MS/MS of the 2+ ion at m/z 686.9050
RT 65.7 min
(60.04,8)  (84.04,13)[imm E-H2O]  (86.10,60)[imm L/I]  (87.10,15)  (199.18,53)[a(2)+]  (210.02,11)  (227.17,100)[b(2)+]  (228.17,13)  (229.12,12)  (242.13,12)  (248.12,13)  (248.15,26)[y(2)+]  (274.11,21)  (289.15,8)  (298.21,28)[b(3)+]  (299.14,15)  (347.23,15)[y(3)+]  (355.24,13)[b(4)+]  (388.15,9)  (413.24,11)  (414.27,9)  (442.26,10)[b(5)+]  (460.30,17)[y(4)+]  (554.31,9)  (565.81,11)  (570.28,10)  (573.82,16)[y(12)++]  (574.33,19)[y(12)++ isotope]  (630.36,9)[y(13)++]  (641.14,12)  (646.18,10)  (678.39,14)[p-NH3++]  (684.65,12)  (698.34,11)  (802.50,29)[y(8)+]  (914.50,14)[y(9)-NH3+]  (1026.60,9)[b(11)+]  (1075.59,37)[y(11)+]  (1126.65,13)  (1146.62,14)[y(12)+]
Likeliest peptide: LLAGSEGTLAIVTK
Estimated confidence: secure
Molecular formula: C61H109N15O20
Theoretical neutral mass: 1371.7973 Da
Error: -1.4 ppm
Explained intensity: 67%
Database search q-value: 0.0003
Protein match: D-lactate dehydrogenase (cytochrome) (glcD, I3R5I3)
Location: 286-299
Neutral mass: 1371.795 Da
Residues whose order the peaks leave open: G7-A10, T13-K14

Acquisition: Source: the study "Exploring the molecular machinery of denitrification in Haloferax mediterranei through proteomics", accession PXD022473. Biological source: Haloferax mediterranei ATCC 33500. Recorded for this sample: strain: R-4 (ATCC 33500); material: membrane fraction (detergent micelles); genotype: wild type; treatment: anaerobic with 50 mM nitrate (denitrifying); time: 6 days anaerobic incubation; medium: 20% salt water with 0.5% yeast extract; extract: Triton X-100 solubilised membrane proteins; method: reversed-phase peptide LC, positive ESI QTOF, Auto MS/MS. The sample was digested using trypsin. Fragmentation | CID.